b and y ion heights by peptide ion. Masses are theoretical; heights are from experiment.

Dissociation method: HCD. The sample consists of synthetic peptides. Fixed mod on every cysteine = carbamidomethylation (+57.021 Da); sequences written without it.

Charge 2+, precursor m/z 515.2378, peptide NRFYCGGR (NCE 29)
175.119 <4299> <y1>
271.151 <3501> <b2>
289.162 <1500> <y3>
418.220 <600> <b3>
449.193 <2800> <y4>
458.216 <500> <y7^2>
581.283 <3101> <b4>
612.256 <5601> <y5>
741.314 <2200> <b5>
759.324 <10000> <y6>
798.335 <1500> <b6>
855.357 <4299> <b7>

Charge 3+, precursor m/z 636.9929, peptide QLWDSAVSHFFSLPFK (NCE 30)
147.113 <3132> <y1>
242.150 <2827> <b2>
294.181 <1616> <y2>
391.234 <8486> <y3>
428.229 <606> <b3>
504.318 <606> <y4>
511.777 <2323> <y8^2>
555.293 <2524> <y9^2>
591.350 <1616> <y5>
604.827 <2122> <y10^2>
640.345 <2930> <y11^2>
683.861 <7476> <y12^2>
701.325 <303> <b6>
738.419 <3232> <y6>
741.375 <10000> <y13^2>
834.414 <7778> <y14^2>
885.487 <4343> <y7>
890.956 <808> <y15^2>
1022.546 <1919> <y8>
1109.578 <3132> <y9>
1208.646 <707> <y10>
1279.683 <202> <y11>
1366.715 <202> <y12>

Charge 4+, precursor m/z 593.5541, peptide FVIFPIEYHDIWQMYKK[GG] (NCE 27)
247.144 <7598> <b2>
261.156 <3601> <y1>
360.228 <2200> <b3>
389.251 <600> <y2>
552.314 <1700> <y3>
622.307 <6401> <y13^3>
671.329 <3401> <y14^3>
683.354 <2500> <y4>
763.366 <600> <y10^2>
811.413 <1200> <y5>
827.888 <1801> <y11^2>
884.430 <900> <y12^2>
932.956 <10000> <y13^2>
997.492 <1200> <y6>
1006.490 <2100> <y14^2>
1110.576 <500> <y7>